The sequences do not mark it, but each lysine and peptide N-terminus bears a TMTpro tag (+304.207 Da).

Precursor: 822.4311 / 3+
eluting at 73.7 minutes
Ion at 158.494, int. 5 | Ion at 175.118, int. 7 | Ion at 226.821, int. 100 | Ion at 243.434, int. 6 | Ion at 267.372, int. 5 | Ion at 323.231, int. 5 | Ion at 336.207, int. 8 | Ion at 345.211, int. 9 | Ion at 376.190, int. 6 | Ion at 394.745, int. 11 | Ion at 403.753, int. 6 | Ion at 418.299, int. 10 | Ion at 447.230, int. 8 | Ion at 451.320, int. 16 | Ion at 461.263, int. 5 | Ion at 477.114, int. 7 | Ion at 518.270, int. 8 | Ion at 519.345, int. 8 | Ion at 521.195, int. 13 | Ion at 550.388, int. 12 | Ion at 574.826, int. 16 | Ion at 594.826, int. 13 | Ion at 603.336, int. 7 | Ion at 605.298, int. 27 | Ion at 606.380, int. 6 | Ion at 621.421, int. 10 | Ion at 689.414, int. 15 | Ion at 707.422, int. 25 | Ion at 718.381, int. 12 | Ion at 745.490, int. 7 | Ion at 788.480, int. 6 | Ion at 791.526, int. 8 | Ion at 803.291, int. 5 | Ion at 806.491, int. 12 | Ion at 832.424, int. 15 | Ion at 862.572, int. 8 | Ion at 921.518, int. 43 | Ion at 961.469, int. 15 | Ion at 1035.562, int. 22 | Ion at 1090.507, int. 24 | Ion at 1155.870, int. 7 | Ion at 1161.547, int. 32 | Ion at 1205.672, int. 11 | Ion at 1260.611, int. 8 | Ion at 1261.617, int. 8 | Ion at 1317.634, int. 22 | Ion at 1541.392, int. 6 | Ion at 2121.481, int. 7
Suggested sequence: LTSTVDNLGVAQ[Deamidated]ENLSAANSR
Est. probability: 0.99
Formula: C96[13C]7H174N28[15N]2O39 | Theoretical neutral mass: 2464.2730 Da | Matched intensity: 54% | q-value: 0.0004 | Observed mass: 2464.271 Da | Stretches of unproven order: N19-S20
Fragment ions:
Ion at 158.494, int. 5 "unknown" | Ion at 175.118, int. 7 "y1+" | Ion at 226.821, int. 100 "unknown" | Ion at 243.434, int. 6 "unknown" | Ion at 267.372, int. 5 "unknown" | Ion at 323.231, int. 5 "unknown" | Ion at 336.207, int. 8 "unknown" | Ion at 345.211, int. 9 "unknown" | Ion at 376.190, int. 6 "y3+" | Ion at 394.745, int. 11 "unknown" | Ion at 403.753, int. 6 "unknown" | Ion at 418.299, int. 10 "b1+" | Ion at 447.230, int. 8 "y4+" | Ion at 451.320, int. 16 "unknown" | Ion at 461.263, int. 5 "unknown" | Ion at 477.114, int. 7 "unknown" | Ion at 518.270, int. 8 "y5+" | Ion at 519.345, int. 8 "b2+" | Ion at 521.195, int. 13 "unknown" | Ion at 550.388, int. 12 "unknown" | Ion at 574.826, int. 16 "unknown" | Ion at 594.826, int. 13 "unknown" | Ion at 603.336, int. 7 "unknown" | Ion at 605.298, int. 27 "y6+" | Ion at 606.380, int. 6 "b3+" | Ion at 621.421, int. 10 "unknown" | Ion at 689.414, int. 15 "b4-H2O+" | Ion at 707.422, int. 25 "b4+" | Ion at 718.381, int. 12 "y7+" | Ion at 745.490, int. 7 "unknown" | Ion at 788.480, int. 6 "b5-H2O+" | Ion at 791.526, int. 8 "unknown" | Ion at 803.291, int. 5 "unknown" | Ion at 806.491, int. 12 "b5+" | Ion at 832.424, int. 15 "y8+" | Ion at 862.572, int. 8 "unknown" | Ion at 921.518, int. 43 "b6+" | Ion at 961.469, int. 15 "y9+" | Ion at 1035.562, int. 22 "b7+" | Ion at 1090.507, int. 24 "y10+" | Ion at 1155.870, int. 7 "unknown" | Ion at 1161.547, int. 32 "y11+" | Ion at 1205.672, int. 11 "b9+" | Ion at 1260.611, int. 8 "y12+" | Ion at 1261.617, int. 8 "y12+ M+1" | Ion at 1317.634, int. 22 "y13+" | Ion at 1541.392, int. 6 "unknown" | Ion at 2121.481, int. 7 "unknown"

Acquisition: Proteolysis: trypsin. Instrument: Orbitrap Fusion Lumos.